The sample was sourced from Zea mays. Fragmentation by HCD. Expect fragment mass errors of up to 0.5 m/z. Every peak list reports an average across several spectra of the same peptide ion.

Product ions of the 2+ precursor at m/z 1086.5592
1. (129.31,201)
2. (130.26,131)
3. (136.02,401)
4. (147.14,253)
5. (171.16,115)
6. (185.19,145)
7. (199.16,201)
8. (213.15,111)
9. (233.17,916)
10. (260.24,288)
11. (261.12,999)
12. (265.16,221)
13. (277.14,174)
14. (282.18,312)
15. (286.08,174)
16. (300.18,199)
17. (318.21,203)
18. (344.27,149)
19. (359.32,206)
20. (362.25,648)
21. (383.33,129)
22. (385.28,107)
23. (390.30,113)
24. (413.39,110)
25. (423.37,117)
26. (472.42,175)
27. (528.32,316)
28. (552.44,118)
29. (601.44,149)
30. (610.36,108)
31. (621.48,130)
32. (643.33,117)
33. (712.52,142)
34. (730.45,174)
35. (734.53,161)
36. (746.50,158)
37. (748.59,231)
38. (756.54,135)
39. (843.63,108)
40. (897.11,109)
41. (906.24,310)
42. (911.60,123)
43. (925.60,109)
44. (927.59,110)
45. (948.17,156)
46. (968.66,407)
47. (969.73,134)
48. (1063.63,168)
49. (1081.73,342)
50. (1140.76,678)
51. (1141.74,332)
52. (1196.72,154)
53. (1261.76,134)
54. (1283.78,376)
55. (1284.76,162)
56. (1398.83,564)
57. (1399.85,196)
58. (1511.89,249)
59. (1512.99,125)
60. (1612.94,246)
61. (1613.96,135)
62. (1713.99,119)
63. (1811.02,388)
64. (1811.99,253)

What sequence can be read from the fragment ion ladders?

With a charge of 2+, the precursor at m/z 1086.5592 amounts to 2171.104 Da as a neutral molecule.

y ladder as read from the C-terminus, with water plus a proton (19.018) as the base:
y1 147.14: +128.12 = K/Q
y2 260.24: +113.10 = L/I
y3 359.32: +99.08 = V
y4 472.42: +113.10 = L/I
y5 601.44: +129.02 = E
y6 748.59: +147.15 = F
y7 911.60: +163.01 = Y
y8 968.66: +57.06 = G
y9 1081.73: +113.07 = L/I
y10 1196.72: +114.99 = D
y11 1283.78: +87.06 = S
y12 1398.83: +115.05 = D
y13 1511.89: +113.06 = L/I
y14 1612.94: +101.05 = T
y15 1713.99: +101.05 = T
y16 1811.02: +97.03 = P
Remainder from the last y ion to MH+: 361.09 = an open gap

b ladder as read from the N-terminus, with a proton (1.007) as the base:
b2 261.12: +260.11 = a gap that may be E + M, or F + L/I, or L/I + M(+15.99), or P + Y (this step gives no order)
b3 362.25: +101.13 = T
b ion 1261.76: +899.51 = an open gap

Result: {260.11}TPTTLDSDLGYFELVL(K/Q), incomplete where a mass is shown. Leu and Ile weigh the same, so both are written L.

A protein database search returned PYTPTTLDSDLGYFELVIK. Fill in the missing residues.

260.11 = PY (calculated 260.116)
Total: 2171.104 Da calculated, 2171.104 Da from the precursor.

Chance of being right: 99%
Fragment ions: 147.14 (y1 +K); 260.24 (y2 +I); 359.32 (y3 +V); 472.42 (y4 +L); 601.44 (y5 +E); 748.59 (y6 +F); 911.60 (y7 +Y); 968.66 (y8 +G); 1081.73 (y9 +L); 1196.72 (y10 +D); 1283.78 (y11 +S); 1398.83 (y12 +D); 1511.89 (y13 +L); 1612.94 (y14 +T); 1713.99 (y15 +T); 1811.02 (y16 +P); 906.24 (y16 2+); 261.12 (b2 +PY); 362.25 (b3 +T); 1261.76 (b12); 730.45 (y6-H2O); 897.11 (y16-H2O 2+); 344.27 (b3-H2O); 643.33 (b6-H2O); 233.17 (a2); 746.50 (a7); 756.54 (b7-H2O or y13 2+); 1063.63 (y9-H2O or a10); 136.02 (immonium Y); 969.73 (y8 isotope); 1284.76 (y11 isotope); 1399.85 (y12 isotope); 1512.99 (y13 isotope); 1613.96 (y14 isotope); 1811.99 (y16 isotope)